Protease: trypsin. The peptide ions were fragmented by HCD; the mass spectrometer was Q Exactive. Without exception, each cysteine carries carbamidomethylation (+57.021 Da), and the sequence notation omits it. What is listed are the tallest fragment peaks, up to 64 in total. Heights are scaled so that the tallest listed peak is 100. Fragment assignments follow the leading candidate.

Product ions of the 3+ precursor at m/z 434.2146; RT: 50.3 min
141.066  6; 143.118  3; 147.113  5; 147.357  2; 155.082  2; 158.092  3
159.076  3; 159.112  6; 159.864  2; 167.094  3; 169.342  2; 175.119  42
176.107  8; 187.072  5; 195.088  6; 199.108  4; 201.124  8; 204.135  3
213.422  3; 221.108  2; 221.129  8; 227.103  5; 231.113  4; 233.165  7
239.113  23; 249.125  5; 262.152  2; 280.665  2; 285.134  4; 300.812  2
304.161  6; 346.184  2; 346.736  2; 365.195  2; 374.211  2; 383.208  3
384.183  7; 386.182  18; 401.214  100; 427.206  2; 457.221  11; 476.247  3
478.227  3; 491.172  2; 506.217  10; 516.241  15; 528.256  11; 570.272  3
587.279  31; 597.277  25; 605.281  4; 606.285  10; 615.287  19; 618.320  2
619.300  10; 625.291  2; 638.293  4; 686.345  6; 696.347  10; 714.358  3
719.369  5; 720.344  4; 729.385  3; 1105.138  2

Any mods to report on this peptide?
Modifications to report: none.

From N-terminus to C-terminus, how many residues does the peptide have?
12 residues.

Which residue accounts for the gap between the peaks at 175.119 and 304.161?
Difference 129.042, in line with glutamate (E) (residue mass 129.043).

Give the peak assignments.
y1 175.119, y2 304.161, y3 401.214, y4 516.241, y5 587.279, y6 686.345, b2 239.113, b3 386.182, b4 457.221, b5 528.256, b6 615.287, b7 714.358, y1-NH3 158.092, y3-H2O 383.208, y3-NH3 384.183, y5-H2O 2+ 285.134, b6-H2O 597.277, b7-H2O 696.347, internal AS-H2O 141.066, internal AS 159.076, internal AD 187.072, internal PE-CO 199.108, internal PE 227.103, internal HFAA 427.206

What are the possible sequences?
THFAASVADPER (confidence 0.99)